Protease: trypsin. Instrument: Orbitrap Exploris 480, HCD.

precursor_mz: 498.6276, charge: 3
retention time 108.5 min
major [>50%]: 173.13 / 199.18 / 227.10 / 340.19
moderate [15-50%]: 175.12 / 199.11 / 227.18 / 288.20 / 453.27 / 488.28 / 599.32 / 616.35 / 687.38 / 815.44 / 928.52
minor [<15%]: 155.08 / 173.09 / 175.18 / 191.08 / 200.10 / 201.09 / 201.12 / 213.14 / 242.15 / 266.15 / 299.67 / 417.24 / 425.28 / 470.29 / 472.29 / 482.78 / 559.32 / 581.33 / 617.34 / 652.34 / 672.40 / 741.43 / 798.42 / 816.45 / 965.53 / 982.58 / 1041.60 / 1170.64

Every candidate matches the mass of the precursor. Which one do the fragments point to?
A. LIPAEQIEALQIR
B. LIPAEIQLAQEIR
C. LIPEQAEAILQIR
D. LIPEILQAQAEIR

Answer: D

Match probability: 99%
Matched peaks: 175.12 [y1], 288.20 [y2], 417.24 [y3], 488.28 [y4], 616.35 [y5], 687.38 [y6], 815.44 [y7], 928.52 [y8], 1041.60 [y9], 1170.64 [y10], 227.18 [b2], 453.27 [b4], 599.32 [y5-NH3], 299.67 [y5-H2O++], 199.18 [a2], 173.09 [AE-CO internal], 199.11 [PE-CO internal], 200.10 [QA internal], 201.09 [AE internal], 227.10 [PE internal], 340.19 [IPE internal], 581.33 [PEILQ internal]